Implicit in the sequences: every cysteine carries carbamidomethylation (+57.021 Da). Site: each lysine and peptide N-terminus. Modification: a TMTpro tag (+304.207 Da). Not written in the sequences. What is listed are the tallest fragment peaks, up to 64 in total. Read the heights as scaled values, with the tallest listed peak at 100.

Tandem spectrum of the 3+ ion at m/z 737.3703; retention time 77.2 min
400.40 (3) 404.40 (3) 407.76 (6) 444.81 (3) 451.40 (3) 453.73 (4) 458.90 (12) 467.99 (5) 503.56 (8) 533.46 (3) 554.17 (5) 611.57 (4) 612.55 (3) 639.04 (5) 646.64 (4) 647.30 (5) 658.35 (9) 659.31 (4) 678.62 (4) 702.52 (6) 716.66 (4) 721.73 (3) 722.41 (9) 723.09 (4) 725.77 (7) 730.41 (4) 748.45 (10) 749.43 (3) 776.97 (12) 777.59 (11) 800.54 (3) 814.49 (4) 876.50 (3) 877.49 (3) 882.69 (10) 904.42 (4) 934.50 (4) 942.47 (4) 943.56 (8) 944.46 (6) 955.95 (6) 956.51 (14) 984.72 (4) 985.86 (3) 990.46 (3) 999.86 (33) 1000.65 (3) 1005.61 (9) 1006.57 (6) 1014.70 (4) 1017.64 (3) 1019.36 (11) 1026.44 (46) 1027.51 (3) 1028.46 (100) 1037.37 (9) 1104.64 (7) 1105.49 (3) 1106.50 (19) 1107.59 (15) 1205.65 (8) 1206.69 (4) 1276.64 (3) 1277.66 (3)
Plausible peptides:
- VEGGTWAVYERPNFSGH: near certain, 99%
Modifications: only the fixed ones; Elemental formula: C94[13C]7H145N25[15N]2O29; Mass error: +0.6 ppm; Intensity explained: 59%; Organism: Mus musculus; Stretches of unproven order: G3-T5, P12-N13, F14-S15
Matched peaks: {"y6": 658.35, "y7": 814.49, "y7 2+": 407.76, "y8": 943.56, "y9": 1106.50, "y10": 1205.65, "y11": 1276.64, "y11 2+": 639.04, "b1": 404.40, "b2": 533.46, "b5": 748.45, "b6": 934.50, "b7": 1005.61, "b7 2+": 503.56, "b8": 1104.64, "b11 2+": 776.97, "b13 2+": 882.69, "b15 2+": 999.86, "b16 2+": 1028.46, "b5-H2O": 730.41, "b16-H2O 2+ or b16-NH3 2+": 1019.36, "y6 13C": 659.31, "b5 13C": 749.43, "y8 13C": 944.46, "b7 13C": 1006.57, "b8 13C": 1105.49, "y9 13C": 1107.59, "y10 13C": 1206.69}

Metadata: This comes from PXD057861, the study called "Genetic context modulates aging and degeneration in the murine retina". Material from Mus musculus was analysed. Recorded for this sample: material: retina; mixed conditions: nine mouse strains at 4, 12 and 18 months, both sexes, plus pooled carrier channel. Digestion protease: trypsin. Acquired on Orbitrap Eclipse with CID. Fragments were measured at unit resolution, so match them within 0.5 m/z.